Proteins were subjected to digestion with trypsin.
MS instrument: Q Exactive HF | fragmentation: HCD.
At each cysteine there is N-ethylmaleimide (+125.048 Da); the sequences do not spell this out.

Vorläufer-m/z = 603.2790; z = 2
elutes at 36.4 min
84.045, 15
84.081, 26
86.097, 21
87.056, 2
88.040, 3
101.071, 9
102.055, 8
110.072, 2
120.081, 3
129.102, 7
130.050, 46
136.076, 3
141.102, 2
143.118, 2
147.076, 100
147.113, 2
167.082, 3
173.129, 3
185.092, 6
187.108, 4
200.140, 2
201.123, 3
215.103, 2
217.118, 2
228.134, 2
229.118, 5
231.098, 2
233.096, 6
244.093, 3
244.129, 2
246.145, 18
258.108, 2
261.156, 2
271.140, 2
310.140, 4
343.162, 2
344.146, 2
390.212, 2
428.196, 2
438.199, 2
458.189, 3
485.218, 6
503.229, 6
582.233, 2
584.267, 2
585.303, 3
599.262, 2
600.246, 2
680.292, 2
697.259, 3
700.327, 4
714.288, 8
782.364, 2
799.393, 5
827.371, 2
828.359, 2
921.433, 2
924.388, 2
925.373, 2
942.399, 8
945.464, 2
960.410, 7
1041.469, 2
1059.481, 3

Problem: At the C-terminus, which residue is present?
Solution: Q, that is, glutamine.

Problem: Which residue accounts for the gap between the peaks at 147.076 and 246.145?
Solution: Gap: 99.069 | Match: valine (V) | Residue mass: 99.068

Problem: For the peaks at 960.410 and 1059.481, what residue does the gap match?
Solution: Spacing 99.071 -> valine (V), residue mass 99.068.

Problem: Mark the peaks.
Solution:
- Imm-E-H2O, 84.045
- Imm-L/I, 86.097
- Imm-N, 87.056
- Imm-D, 88.040
- Imm-Q, 101.071
- a1+, 102.055
- y1-NH3+, 130.050
- y1+, 147.076
- int DV-CO, 187.108
- int DV, 215.103
- y2-H2O+, 228.134
- y2-NH3+, 229.118
- a2+, 233.096
- y2+, 246.145
- y3-H2O+, 343.162
- y3-NH3+, 344.146
- int NDLD, 458.189
- b3-H2O+, 485.218
- b3+, 503.229
- int K[GG]NDL, 585.303
- b4-H2O+, 599.262
- b4-NH3+, 600.246
- b5-H2O+, 714.288
- b6-H2O+, 827.371
- b6-NH3+, 828.359
- b7-H2O+, 942.399
- y7+, 945.464
- b7+, 960.410
- b8-H2O+, 1041.469
- b8+, 1059.481

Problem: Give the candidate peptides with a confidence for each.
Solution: EMK[GG]NDLDVQ - secure

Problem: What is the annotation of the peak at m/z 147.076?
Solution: The peak at m/z 147.076 is the ion y1+, which here means the last residue (Q), charge 1+.

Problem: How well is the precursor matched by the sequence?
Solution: The theoretical value, m/z 603.2770, yields a relative error of +3.4 ppm.

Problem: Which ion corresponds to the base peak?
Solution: m/z 147.076 represents y1+, namely the last residue (Q), charge 1+.